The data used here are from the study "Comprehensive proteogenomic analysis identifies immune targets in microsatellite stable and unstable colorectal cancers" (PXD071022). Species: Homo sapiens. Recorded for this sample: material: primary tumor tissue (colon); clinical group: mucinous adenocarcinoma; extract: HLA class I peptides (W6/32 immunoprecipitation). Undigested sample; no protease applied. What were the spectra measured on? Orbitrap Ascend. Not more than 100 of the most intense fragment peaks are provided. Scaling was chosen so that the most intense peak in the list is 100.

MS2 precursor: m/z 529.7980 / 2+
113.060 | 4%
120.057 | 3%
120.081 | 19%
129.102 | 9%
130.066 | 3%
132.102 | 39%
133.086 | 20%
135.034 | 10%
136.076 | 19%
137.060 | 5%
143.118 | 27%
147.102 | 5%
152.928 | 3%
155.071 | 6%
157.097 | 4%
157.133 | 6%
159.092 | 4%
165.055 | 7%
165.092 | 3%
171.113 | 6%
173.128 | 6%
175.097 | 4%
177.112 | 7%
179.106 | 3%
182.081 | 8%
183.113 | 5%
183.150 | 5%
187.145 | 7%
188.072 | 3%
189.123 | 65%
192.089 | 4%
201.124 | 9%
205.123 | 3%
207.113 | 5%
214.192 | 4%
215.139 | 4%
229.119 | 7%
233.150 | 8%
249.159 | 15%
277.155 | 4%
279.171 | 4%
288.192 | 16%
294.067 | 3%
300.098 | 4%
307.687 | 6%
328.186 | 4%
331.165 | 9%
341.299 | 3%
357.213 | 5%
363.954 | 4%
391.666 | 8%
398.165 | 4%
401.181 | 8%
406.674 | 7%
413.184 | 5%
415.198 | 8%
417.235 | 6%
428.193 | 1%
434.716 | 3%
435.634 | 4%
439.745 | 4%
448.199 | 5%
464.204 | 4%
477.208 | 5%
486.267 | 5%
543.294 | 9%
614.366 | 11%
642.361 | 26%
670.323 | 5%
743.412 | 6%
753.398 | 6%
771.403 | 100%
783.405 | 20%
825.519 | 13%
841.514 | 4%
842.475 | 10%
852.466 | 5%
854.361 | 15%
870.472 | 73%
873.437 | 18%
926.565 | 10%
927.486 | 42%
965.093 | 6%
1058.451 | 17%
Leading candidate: KLDWVEVGL [very high]
PTMs: none
Formula: C50H79N11O14
Calculated monoisotopic mass: 1057.5808 Da
Error: +0.6 ppm
Bonds covered: 6 of 8
Source protein: Pre-mRNA-processing-splicing factor 8 (PRPF8, Q6P2Q9)
Marked peaks:
y1	132.10
y2	189.12
y3	288.19
y4	417.24
b3	357.21
b4	543.29
b5	642.36
b6	771.40
b7	870.47
b8	927.49
y2-18	171.11
b6-18	753.40
b7-18	852.47
a2	214.19
a5	614.37
a6	743.41
a7	842.48
internal VG-28	129.10
internal VG	157.10
internal LD-28	201.12
internal LD	229.12
internal VEV	328.19
internal DWV	401.18
internal LDW	415.20
imm. W	159.09